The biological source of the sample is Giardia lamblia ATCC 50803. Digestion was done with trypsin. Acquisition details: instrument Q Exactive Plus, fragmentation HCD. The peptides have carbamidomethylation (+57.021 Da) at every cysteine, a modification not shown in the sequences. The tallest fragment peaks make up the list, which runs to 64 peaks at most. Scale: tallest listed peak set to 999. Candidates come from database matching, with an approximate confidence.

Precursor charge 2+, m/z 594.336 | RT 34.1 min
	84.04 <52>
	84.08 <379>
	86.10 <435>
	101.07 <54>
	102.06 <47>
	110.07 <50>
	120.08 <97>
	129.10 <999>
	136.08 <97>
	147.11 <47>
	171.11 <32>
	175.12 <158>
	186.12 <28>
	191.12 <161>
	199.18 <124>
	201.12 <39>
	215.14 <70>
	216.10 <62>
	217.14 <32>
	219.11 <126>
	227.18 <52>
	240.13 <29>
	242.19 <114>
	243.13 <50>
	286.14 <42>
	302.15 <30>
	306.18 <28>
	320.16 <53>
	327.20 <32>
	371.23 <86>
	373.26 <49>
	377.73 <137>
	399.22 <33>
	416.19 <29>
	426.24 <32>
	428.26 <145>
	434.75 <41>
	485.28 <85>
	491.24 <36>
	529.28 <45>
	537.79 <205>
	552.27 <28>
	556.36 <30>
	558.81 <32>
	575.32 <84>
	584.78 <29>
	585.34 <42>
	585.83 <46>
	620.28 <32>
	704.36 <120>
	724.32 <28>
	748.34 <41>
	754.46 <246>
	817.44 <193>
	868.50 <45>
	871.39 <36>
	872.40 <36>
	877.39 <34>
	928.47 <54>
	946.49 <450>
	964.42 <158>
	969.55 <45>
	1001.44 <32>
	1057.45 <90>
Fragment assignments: 946.49: y(8)+; 86.10: imm. L/I; 84.08: imm. K-NH3; 537.79: y(9)++; 817.44: y(7)+; 175.12: y(1)+; 704.36: y(6)+; 242.19: b(2)+; 371.23: b(3)+; 575.32: y(5)+; 928.47: y(8)-H2O+; 84.04: imm. E-H2O; 373.26: y(3)+; 102.06: imm. E; 529.28: y(9)-NH3++
Interpretation: IKELESDVVR, probability 99%
PTMs: none
Elemental formula: C51H90N14O18
Calculated monoisotopic mass: 1186.6558 Da
Protein: Coiled-coil protein (GL50803_009515, A8BNH0)
Order not fixed by the main ion series: S6-D7